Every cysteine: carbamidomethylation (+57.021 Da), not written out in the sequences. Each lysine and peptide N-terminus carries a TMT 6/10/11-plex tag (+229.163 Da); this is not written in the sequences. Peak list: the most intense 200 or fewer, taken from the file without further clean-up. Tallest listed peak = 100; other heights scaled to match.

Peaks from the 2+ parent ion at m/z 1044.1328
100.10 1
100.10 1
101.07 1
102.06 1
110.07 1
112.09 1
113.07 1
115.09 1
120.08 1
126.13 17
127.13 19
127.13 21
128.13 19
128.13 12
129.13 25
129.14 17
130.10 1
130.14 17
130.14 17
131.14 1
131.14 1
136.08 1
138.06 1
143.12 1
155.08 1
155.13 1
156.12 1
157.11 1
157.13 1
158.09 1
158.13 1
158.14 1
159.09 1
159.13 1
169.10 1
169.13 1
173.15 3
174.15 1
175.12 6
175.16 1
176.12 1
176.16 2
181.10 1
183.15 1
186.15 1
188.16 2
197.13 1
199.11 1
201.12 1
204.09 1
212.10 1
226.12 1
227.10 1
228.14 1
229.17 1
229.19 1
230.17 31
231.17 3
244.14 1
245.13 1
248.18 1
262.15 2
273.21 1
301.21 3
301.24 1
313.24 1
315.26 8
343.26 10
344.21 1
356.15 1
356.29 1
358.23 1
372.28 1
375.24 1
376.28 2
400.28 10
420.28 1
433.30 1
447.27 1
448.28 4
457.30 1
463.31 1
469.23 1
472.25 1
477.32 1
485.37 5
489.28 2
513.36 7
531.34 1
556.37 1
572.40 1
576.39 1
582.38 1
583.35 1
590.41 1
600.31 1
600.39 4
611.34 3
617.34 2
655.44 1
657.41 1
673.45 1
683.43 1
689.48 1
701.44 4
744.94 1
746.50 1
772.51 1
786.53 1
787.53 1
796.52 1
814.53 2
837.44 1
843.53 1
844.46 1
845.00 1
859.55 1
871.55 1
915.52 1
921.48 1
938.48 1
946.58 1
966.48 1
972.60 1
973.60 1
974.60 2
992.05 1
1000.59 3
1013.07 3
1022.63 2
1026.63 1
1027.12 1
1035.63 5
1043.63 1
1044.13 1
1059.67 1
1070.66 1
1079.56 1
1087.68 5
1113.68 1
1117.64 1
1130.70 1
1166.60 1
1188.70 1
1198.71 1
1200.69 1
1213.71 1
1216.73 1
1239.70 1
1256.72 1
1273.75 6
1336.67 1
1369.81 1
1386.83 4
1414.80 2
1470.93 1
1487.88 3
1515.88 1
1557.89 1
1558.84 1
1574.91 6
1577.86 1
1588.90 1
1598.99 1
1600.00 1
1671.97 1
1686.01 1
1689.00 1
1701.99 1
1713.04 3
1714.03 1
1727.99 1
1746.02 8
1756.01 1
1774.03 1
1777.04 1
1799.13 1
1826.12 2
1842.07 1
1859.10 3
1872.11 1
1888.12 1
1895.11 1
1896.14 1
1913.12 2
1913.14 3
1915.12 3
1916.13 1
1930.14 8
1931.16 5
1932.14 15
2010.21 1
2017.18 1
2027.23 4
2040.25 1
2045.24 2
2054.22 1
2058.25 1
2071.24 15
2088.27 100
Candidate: LGLSTLGELKQNLSR
Conf.: confident
Molecular formula: C86[13C]8H165N23[15N]2O27; Mass error: -0.3 ppm; Explained intensity: 57%; Bonds covered: 14 of 14; Organism: Homo sapiens
Ions assigned:
101.07	immonium Q
102.06	immonium E
112.09	immonium R-NH3
126.13	reporter ion
127.13	reporter ion
127.13	reporter ion
128.13	reporter ion
128.13	reporter ion
129.13	reporter ion
129.14	reporter ion
130.14	reporter ion
130.14	reporter ion
131.14	reporter ion
131.14	reporter ion
157.11	y1-H2O+
158.09	y1-NH3+
175.12	y1+
176.12	y1+ isotope
230.17	tag ion
231.17	tag ion isotope
244.14	y2-H2O+
245.13	y2-NH3+
262.15	y2+
315.26	a1+
343.26	b1+
372.28	a2+
375.24	y3+
400.28	b2+
472.25	y4-NH3+
485.37	a3+
489.28	y4+
513.36	b3+
572.40	a4+
582.38	b4-H2O+
600.31	y5-NH3+
600.39	b4+
617.34	y5+
657.41	GELK internal
673.45	a5+
683.43	b5-H2O+
701.44	b5+
786.53	a6+
796.52	b6-H2O+
814.53	b6+
871.55	b7+
972.60	a8+
974.60	y6+
1000.59	b8+
1035.63	p-NH3++
1070.66	y7-NH3+
1087.68	y7+
1113.68	b9+
1198.71	y8-H2O+
1216.73	y8+
1256.72	y9-NH3+
1273.75	y9+
1369.81	y10-NH3+
1386.83	y10+
1470.93	b10+
1487.88	y11+
1557.89	y12-NH3+
1574.91	y12+
1598.99	b11+
1600.00	b11+ isotope
1713.04	b12+
1714.03	b12+ isotope
1727.99	y14-NH3+
1826.12	b13+
1896.14	b14-NH3+
1913.14	b14+

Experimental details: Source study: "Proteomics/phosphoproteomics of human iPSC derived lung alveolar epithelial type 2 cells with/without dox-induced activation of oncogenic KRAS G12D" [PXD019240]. The biological material was derived from Homo sapiens. Experimental condition: strain: iPSC line with NKX2-1 GFP and SFTPC tdTomato reporters; material: iPSC-derived alveolar epithelial type 2 cells; genotype: doxycycline-inducible KRAS G12D in AAVS1; extract: whole proteome; tmt mix: doxycycline vs vehicle. Cleaved with trypsin. The mass spectrometer used for acquisition was Q Exactive HF-X. Fragments with a clear isotope pattern were recalculated as singly charged ions.